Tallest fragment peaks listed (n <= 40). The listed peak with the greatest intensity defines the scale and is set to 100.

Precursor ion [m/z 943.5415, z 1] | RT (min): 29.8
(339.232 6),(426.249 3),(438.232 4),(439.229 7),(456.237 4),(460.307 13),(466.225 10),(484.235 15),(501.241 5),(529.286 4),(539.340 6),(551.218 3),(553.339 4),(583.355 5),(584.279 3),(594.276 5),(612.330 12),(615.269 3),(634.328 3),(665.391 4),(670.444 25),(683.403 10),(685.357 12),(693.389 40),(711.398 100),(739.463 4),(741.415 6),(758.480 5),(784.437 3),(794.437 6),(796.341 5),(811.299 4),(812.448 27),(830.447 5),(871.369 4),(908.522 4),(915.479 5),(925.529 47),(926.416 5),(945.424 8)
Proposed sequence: EGSPIKVTL
Confidence in the match: very high
PTMs: none
Molecular formula: C42H74N10O14
Calculated mass: 942.5386 Da
Intensity explained: 71%
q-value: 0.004
From protein: Nucleophosmin (NPM1, P06748)
Protein's organism: Homo sapiens
Order not fixed by the main ion series: E1-S3, P4-I5
Peaks accounted for: 460.307 (y4+) | 670.444 (y6+) | 484.235 (b5+) | 612.330 (b6+) | 711.398 (b7+) | 812.448 (b8+) | 739.463 (y7-H2O+) | 466.225 (b5-H2O+) | 693.389 (b7-H2O+) | 794.437 (b8-H2O+) | 456.237 (a5+) | 683.403 (a7+) | 925.529 (precursor-H2O+) | 339.232 (int(PIK))

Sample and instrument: Species: Homo sapiens. Recorded for this sample: material: pleural effusion cells; clinical group: epithelioid malignant pleural mesothelioma; extract: HLA class I peptides (W6/32 immunoprecipitation). Peptides analyzed as is, no protease digest. Spectra were acquired on Bruker Daltonics timsTOF series.